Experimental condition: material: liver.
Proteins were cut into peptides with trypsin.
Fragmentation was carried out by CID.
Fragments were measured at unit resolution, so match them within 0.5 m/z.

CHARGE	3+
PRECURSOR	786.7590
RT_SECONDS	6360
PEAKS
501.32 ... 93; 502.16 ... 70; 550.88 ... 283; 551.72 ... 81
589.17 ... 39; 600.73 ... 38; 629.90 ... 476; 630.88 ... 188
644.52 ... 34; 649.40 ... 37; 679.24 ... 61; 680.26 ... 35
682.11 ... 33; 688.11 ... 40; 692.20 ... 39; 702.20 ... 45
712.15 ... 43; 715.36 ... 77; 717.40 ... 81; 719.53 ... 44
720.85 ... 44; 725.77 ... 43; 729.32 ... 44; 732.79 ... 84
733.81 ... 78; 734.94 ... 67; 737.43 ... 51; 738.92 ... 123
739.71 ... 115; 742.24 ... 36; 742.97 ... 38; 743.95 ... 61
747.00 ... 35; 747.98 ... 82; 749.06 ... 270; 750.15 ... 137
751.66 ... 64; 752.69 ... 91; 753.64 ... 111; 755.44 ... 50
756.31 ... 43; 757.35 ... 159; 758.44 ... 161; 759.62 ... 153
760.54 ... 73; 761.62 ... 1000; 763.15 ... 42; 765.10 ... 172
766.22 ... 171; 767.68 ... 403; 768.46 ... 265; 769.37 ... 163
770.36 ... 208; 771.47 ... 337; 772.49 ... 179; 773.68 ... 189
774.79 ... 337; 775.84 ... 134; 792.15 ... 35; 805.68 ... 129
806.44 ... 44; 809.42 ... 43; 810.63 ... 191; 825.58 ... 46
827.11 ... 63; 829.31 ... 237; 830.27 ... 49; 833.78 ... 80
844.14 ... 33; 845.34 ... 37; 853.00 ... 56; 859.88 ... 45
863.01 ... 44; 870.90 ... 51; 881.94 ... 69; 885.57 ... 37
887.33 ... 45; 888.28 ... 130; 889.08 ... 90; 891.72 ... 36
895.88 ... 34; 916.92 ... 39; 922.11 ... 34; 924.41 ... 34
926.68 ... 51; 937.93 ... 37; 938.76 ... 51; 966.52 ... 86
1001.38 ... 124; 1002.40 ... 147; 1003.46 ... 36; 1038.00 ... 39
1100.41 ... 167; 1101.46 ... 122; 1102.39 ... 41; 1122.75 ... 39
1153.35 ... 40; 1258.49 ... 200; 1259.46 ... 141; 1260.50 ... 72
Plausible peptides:
  [Carbamidomethyl]-FDVVLADALVPC[Carbamidomethyl]GELLSELLK (confidence 35%)
Fragment matches: y11++ at 629.90, y14++ at 771.47, b10++ at 550.88, y15++ or b15++ at 829.31, y11+ at 1258.49, b10+ at 1100.41, y11+ isotope at 1259.46, b8+ at 888.28, y9+ or b9+ at 1001.38, b10+ isotope at 1101.46, y9++ or b9++ at 501.32, y5+ at 589.17